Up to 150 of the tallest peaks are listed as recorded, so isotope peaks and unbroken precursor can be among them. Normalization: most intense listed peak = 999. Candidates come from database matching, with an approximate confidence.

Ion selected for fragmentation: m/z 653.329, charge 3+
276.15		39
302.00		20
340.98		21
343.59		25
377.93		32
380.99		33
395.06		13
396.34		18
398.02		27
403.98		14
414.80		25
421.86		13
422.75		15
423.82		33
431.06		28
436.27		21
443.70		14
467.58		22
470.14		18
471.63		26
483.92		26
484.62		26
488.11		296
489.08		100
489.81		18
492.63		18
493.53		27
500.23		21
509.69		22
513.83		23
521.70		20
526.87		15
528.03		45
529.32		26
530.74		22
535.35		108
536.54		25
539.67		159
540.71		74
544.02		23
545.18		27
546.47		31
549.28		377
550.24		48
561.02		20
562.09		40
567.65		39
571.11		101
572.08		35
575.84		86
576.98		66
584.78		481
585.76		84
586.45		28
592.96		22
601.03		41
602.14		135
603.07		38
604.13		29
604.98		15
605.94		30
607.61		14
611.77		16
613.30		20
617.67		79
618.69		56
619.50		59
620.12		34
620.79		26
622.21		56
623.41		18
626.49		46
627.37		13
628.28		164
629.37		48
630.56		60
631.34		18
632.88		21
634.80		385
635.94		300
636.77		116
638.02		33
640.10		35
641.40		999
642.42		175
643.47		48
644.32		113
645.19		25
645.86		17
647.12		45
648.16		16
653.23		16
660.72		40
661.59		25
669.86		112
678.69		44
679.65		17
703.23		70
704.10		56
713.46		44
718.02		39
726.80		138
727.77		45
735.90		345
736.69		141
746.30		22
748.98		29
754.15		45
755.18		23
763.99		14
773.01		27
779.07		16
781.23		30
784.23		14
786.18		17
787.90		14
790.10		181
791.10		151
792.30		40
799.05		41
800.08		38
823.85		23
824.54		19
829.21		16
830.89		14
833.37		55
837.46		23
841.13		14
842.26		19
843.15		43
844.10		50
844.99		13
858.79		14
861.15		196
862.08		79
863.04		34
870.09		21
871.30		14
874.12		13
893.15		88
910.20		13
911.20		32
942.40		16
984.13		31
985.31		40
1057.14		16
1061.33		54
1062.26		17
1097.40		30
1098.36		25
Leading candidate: YASQHLVANIASTNPDTR
Match confidence: 0.99
Alternatives: nothing close
Mods: none
Formula: C83H132N26O29
Calculated mass: 1956.9654 Da
Cleavages seen: 5 of 17
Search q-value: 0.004
Observed mass: 1956.965 Da
Annotation: 488.11 is y4, 489.08 is y4 isotope, 549.28 is b10(2+), 571.11 is y11-H2O(2+), 575.84 is b11-H2O(2+), 584.78 is b11(2+), 602.14 is y5, 603.07 is y5 isotope, 628.28 is b12(2+), 669.86 is b13-H2O(2+), 703.23 is y6, 726.80 is b14-H2O(2+), 735.90 is b14(2+), 790.10 is y7, 861.15 is y8, 862.08 is y8 isotope, 1097.40 is b10, 1098.36 is b10 isotope

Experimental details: Untargeted LC-MS runs of samples labelled Opuntia (prickly pear cactus), in two groups coded E and EndoR that were acquired on different occasions. enzyme=trypsin. Method used for fragmentation: CID. Fragment m/z values are accurate only to about 0.5.